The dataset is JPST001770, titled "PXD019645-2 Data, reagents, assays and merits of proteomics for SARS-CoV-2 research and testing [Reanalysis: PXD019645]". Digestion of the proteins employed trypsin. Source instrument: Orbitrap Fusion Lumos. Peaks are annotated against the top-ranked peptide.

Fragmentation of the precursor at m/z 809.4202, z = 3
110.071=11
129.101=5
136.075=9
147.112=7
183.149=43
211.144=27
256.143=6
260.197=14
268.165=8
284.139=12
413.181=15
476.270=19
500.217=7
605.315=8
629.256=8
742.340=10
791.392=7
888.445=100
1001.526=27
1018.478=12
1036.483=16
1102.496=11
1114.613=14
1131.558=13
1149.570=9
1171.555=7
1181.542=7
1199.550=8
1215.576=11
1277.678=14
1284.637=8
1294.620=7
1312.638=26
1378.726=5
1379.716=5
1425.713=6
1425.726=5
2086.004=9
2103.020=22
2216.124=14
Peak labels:
- Imm-H, 110.071
- y1-H2O, 129.101
- Imm-Y, 136.075
- y1, 147.112
- a2, 183.149
- b2, 211.144
- internal PW-CO, 256.143
- y2, 260.197
- internal PLG, 268.165
- internal PW, 284.139
- internal PWE, 413.181
- y4, 476.270
- internal PWES, 500.217
- y5, 605.315
- internal PWESE, 629.256
- internal PWESEL, 742.340
- y6, 791.392
- y7, 888.445
- y8, 1001.526
- y9, 1114.613
- b10-H2O, 1131.558
- b10, 1149.570
- y10, 1277.678
- a11, 1284.637
- b11-H2O, 1294.620
- b11, 1312.638
- y11, 1378.726
- b12, 1425.726
- y17-NH3, 2086.004
- y17, 2103.020
- y18, 2216.124
Interpretation: IPLGFYYGHTYILPWESELK (0.99)
Backbone bonds with an ion: 12 of 19
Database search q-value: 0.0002
Measured neutral mass: 2425.239 Da
Order not shown by the fragments: I1-P2, G4-H9, S17-E18